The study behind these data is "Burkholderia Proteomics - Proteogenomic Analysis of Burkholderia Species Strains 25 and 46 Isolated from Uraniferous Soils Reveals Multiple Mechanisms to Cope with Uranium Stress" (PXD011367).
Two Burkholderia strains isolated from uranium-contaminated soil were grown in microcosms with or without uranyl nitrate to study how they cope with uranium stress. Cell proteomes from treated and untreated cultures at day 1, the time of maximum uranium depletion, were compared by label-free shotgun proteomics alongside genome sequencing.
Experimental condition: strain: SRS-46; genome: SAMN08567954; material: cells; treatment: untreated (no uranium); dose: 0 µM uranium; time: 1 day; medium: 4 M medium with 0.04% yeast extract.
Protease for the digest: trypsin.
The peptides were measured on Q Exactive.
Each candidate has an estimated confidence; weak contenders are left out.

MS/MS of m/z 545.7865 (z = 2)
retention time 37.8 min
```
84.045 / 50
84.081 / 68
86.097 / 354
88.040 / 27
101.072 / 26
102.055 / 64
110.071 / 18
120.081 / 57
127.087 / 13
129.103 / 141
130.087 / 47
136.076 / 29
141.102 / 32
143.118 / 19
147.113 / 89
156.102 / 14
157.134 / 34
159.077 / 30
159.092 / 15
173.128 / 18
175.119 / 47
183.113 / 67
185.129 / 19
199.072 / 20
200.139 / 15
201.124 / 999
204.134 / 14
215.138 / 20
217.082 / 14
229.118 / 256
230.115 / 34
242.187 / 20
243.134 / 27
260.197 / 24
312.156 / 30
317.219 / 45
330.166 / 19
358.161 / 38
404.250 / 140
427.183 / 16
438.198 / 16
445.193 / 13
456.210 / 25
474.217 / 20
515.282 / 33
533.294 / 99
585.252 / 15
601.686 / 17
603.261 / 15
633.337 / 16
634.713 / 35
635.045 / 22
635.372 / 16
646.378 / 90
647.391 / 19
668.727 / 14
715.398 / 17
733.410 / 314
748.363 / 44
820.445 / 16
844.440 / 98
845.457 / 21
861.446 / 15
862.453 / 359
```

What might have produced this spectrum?
DLESLESGIK 99%

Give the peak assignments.
y1+	147.11
y2+	260.20
y3+	317.22
y4+	404.25
y5+	533.29
y6+	646.38
y7+	733.41
y8+	862.45
b2+	229.12
b3+	358.16
b4+	445.19
y1-H2O+	129.10
y1-NH3+	130.09
y2-H2O+	242.19
y5-H2O+	515.28
y7-H2O+	715.40
y8-H2O+	844.44
b4-H2O+	427.18
a1+	88.04
a2+	201.12
a3+	330.17
internal ES-H2O	199.07
internal LE-CO	215.14
internal ES	217.08
internal LE	243.13
Imm-E-H2O	84.05
Imm-K-NH3	84.08
Imm-L/I	86.10
Imm-E	102.06
Probably co-isolated: TGAIDMIVDR [z=2] - b2+ 159.08, y1+ 175.12, b3+ 230.12, y5+ 633.34, y6+ 748.36, y7+ 861.45